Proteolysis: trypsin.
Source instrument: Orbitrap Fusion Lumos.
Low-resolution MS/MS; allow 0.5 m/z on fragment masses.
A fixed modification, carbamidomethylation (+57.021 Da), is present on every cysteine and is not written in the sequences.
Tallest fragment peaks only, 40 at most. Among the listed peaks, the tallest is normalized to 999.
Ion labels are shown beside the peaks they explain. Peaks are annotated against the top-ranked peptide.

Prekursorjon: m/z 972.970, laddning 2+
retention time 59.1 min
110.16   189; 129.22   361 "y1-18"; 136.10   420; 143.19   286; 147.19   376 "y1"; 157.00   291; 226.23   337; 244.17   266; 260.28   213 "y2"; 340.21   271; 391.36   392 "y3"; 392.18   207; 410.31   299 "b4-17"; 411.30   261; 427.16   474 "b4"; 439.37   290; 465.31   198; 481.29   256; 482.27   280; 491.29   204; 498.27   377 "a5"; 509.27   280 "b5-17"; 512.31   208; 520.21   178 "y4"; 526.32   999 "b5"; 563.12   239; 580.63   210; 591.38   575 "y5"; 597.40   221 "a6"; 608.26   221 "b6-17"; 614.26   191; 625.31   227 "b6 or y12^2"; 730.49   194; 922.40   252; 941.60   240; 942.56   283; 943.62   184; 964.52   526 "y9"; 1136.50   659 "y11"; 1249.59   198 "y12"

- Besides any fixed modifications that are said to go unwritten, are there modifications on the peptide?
  The answer is no.

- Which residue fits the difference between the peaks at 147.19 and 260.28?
  Peak-to-peak difference 113.09; matches leucine or isoleucine (L/I), residue mass 113.08.

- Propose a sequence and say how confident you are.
  1) SPQNVVAIGDSGNDAEMLK, probability 99%